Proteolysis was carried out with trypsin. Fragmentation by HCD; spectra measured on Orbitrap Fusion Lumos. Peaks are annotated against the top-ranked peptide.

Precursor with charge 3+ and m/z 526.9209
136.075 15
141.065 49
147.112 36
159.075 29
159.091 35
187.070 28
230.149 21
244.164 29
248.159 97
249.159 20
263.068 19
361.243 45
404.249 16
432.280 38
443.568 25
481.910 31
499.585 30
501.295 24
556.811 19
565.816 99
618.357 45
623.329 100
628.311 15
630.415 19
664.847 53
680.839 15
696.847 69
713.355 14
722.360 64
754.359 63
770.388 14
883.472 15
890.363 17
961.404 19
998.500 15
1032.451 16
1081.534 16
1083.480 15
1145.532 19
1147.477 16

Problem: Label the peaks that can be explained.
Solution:
623.329,y(10)++
565.816,y(9)++
248.159,y(2)
696.847,y(11)++
722.360,y(12)-CH4SO++
754.359,y(12)++
664.847,y(11)-CH4SO++
618.357,y(5)
361.243,y(3)
432.280,y(4)
147.112,y(1)
159.091,Imm-W
159.075,a(2)
187.070,b(2)
501.295,y(8)++
230.149,y(2)-H2O
263.068,internal-DM[Oxidation]
961.404,b(8)
556.811,y(9)-H2O++
1147.477,b(9)
1083.480,b(9)-CH4SO

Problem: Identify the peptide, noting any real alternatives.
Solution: ADM[Oxidation]DERVQWALTK
Reliability: very strong

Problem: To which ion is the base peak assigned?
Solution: You are looking at y(10)++ at m/z 623.329, which corresponds to the last 10 residues (DERVQWALTK), charge 2+.